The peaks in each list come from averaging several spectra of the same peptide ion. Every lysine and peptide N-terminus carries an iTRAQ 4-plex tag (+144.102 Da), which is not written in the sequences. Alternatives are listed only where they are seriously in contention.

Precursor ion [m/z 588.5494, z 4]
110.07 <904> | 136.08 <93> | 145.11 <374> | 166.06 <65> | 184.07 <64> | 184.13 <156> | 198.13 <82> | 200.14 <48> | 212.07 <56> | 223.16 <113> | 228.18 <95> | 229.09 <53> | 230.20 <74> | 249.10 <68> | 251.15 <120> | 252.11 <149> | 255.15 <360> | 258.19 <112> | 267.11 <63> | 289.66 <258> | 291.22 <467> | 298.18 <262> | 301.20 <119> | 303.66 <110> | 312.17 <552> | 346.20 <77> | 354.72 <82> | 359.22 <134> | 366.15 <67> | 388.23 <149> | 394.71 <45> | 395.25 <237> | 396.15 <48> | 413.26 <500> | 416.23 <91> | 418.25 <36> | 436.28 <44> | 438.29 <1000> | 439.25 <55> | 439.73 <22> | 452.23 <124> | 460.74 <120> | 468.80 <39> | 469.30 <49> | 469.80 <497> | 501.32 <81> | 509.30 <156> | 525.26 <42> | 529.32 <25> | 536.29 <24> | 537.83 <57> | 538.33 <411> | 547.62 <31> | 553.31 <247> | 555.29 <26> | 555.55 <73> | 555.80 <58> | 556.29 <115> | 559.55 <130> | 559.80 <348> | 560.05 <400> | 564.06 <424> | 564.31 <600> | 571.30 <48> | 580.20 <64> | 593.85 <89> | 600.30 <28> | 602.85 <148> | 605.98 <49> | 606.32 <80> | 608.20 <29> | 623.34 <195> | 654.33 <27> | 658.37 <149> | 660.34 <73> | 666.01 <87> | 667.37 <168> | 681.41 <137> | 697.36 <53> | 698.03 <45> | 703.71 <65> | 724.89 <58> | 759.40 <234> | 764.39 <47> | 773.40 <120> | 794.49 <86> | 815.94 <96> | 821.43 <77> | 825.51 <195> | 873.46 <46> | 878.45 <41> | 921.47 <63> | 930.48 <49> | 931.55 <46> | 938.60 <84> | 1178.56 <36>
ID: IHNNIS[Phospho]DEEHIKDFK (99%)
Theoretical neutral mass: 2350.1684 Da
Matched intensity: 69%
Stretches of unproven order: I5-S6
Peak labels: imm. H (110.07), cleaved tag (145.11), b2++ (198.13), HI-CO internal (223.16), NN internal (229.09), a1+ (230.20), EH-H2O internal (249.10), HI internal (251.15), HN internal (252.11), b3++ (255.15), b1+ (258.19), EH internal (267.11), y1+ (291.22), b4-NH3++ (303.66), b4++ (312.17), y6+++ (359.22), HNN internal (366.15), KD internal (388.23), b2+ (395.25), EEH internal (396.15), y4++ (413.26), y2+ (438.29), b7-H3PO4++ (460.74), y5++ (469.80), IKD internal (501.32), b3+ (509.30), b8-H3PO4++ (525.26), y3-NH3+ (536.29), y6++ (538.33), y3+ (553.31), precursor-H3PO4++++ (564.06), precursor-H3PO4++++ M+1 (564.31), y7-H2O++ (593.85), b12+++ (600.30), y7++ (602.85), b4-NH3+ (606.32), b4+ (623.34), y8-H2O++ (658.37), y8++ (667.37), y9++ (724.89), y10-H3PO4++ (759.40), y11-H3PO4++ (815.94), y4+ (825.51), y5+ (938.60), b9-H3PO4+ (1178.56)

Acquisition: Origin (species): Plasmodium falciparum. How were the ions fragmented? By HCD.